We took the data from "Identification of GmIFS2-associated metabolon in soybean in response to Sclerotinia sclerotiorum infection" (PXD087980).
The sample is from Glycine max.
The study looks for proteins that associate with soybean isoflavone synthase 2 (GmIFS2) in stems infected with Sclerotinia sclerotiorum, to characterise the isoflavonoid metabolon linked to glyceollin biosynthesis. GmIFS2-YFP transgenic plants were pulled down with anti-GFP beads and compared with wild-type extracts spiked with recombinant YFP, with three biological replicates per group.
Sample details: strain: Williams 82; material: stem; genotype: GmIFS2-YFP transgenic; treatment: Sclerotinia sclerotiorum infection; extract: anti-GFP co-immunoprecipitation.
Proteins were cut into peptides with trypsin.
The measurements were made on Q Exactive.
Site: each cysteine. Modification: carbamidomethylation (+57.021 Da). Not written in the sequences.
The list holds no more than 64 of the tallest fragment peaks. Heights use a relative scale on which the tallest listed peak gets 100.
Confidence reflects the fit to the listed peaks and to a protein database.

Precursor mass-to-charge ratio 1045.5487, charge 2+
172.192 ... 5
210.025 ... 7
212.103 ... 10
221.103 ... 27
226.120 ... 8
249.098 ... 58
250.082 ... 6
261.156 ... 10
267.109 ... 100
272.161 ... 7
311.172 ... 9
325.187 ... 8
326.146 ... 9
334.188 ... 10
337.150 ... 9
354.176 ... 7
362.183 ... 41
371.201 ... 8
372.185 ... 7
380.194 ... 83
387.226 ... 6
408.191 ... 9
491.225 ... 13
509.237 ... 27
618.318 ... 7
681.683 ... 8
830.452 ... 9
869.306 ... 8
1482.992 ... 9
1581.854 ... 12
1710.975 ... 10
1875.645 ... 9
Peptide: EHLEPNLGGLTVEQAIQNK 90%
Modified residues: none
Chemical formula: C90H148N26O31
Monoisotopic mass: 2089.0804 Da
Precursor mass error: +1.2 ppm
Matched intensity: 67%
Bonds covered: 4 of 18
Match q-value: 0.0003
Precursor neutral mass: 2089.083 Da
Stretches of unproven order: E1-H2, P5-Q17, N18-K19
Annotated peaks:
172.192 ... 5 ?
210.025 ... 7 ?
212.103 ... 10 int PN
221.103 ... 27 ?
226.120 ... 8 ?
249.098 ... 58 b2-H2O
250.082 ... 6 ?
261.156 ... 10 y2
267.109 ... 100 b2
272.161 ... 7 int GLT
311.172 ... 9 ?
325.187 ... 8 int PNL
326.146 ... 9 ?
334.188 ... 10 ?
337.150 ... 9 ?
354.176 ... 7 ?
362.183 ... 41 b3-H2O
371.201 ... 8 ?
372.185 ... 7 y3-NH3
380.194 ... 83 b3
387.226 ... 6 ?
408.191 ... 9 ?
491.225 ... 13 b4-H2O
509.237 ... 27 b4
618.318 ... 7 ?
681.683 ... 8 ?
830.452 ... 9 ?
869.306 ... 8 ?
1482.992 ... 9 ?
1581.854 ... 12 y15
1710.975 ... 10 ?
1875.645 ... 9 ?